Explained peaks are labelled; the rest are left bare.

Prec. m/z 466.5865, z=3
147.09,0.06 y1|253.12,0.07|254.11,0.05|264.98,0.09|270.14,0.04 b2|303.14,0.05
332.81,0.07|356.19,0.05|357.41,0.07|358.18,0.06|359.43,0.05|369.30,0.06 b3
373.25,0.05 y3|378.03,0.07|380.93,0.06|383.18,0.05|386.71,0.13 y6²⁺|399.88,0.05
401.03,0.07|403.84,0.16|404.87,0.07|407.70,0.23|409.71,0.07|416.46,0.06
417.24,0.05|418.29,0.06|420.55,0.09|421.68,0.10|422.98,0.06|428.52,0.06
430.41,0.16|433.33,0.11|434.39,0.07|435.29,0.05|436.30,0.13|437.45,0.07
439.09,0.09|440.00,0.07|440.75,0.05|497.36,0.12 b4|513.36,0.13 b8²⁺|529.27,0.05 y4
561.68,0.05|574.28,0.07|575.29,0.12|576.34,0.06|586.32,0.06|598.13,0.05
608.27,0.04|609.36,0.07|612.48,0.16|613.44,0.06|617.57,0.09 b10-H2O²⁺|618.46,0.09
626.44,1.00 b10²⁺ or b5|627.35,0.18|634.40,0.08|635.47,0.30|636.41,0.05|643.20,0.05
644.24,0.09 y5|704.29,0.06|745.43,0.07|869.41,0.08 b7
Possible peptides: {"LRVQEQDRPEK": "99%"}
Mods: none | Precursor mass error: -3.3 ppm | Backbone bonds with an ion: 8 of 10 | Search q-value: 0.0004 | Specificity: one end was not made by the enzyme | Residues whose order the peaks leave open: L1-R2, P9-E10

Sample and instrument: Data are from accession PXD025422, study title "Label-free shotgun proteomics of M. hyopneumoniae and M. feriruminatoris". The study's record names Mesomycoplasma hyopneumoniae 232 and Mycoplasma feriruminatoris. Experimental condition: strain: 232; material: cells; medium: Hayflick medium without glucose with 0.5% sodium pyruvate; time: 48 h growth. The protease here was trypsin. Instrument used: LTQ Orbitrap Velos. Fragmentation used: CID. Fragment tolerance: 0.5 m/z.